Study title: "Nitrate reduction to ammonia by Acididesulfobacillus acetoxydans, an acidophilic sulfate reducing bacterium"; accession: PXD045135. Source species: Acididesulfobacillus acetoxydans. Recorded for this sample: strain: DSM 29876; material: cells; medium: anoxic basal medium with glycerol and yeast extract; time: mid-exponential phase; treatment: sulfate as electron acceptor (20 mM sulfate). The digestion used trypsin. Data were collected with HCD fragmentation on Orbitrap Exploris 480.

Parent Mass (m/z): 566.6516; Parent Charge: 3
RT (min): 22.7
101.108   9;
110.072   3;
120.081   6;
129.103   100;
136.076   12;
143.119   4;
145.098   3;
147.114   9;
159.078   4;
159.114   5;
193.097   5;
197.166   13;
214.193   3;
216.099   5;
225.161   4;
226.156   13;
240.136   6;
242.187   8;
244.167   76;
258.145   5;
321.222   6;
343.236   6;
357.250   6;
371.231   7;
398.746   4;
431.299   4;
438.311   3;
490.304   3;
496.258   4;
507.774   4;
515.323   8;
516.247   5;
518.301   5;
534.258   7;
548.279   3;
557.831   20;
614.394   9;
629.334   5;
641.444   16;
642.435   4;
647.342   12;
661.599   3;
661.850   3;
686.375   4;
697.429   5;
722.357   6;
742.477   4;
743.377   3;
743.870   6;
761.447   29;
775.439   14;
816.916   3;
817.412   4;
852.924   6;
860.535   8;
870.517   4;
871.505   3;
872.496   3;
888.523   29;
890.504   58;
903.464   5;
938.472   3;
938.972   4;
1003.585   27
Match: GYKFPEYATPIKVGK (confidence 90%)
Modified residues: none | Precursor error: +8.3 ppm | Bonds covered: 6 of 14 | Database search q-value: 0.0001 | Species: Acididesulfobacillus acetoxydans | Order taken from the database: G1-F4, P5-E6, Y7-A8, P10-I11, K12-G14
Ions assigned:
immonium K: 101.11
immonium F: 120.08
y1-18: 129.10
immonium Y: 136.08
y1: 147.11
a2: 193.10
y6^2: 321.22
y4: 431.30
b4: 496.26
y6: 641.44
b6: 722.36
y7: 742.48
Another precursor seems to contribute: KIEFVSALPK [z=2] - b2 242.19, y2 244.17, y3 357.25, b3 371.23, y5 515.32, b4 518.30, y6 614.39, b7 775.44, b8 888.52, y8 890.50, y9 1003.59